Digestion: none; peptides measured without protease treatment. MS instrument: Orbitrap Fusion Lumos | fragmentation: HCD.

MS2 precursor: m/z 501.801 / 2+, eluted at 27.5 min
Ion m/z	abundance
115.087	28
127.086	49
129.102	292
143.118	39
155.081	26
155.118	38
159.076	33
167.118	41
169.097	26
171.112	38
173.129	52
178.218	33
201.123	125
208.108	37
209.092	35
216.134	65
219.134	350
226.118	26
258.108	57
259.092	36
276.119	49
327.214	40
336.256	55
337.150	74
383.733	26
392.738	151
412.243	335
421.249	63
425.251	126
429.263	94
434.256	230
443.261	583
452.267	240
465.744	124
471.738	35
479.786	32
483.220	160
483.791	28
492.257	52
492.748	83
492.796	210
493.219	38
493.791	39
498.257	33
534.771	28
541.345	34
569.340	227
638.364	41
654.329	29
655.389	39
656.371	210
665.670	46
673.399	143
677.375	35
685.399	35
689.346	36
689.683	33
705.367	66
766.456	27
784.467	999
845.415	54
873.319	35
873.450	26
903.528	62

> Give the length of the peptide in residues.
A total of 9 residues.

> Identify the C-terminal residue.
Valine [V].

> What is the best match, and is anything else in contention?
VARIESKTV, probability 99%

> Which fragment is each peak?
784.467 = b7; 443.261 = b8^2; 219.134 = y2; 452.267 = y8^2; 434.256 = y4; 569.340 = b5; 492.796 = parent-H2O^2; 656.371 = b6; 392.738 = b7^2; 201.123 = y2-H2O; 216.134 = SK internal; 903.528 = y8; 638.364 = b6-H2O; 327.214 = b3; 143.118 = a2; 171.112 = b2; 541.345 = a5; 766.456 = b7-H2O; 383.733 = b7-H2O^2

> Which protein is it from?
Phosphoenolpyruvate carboxykinase, cytosolic [GTP] (PCK1, P35558), residues 85 to 93.

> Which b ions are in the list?
b2, b3, b5, b6, b7 and b8.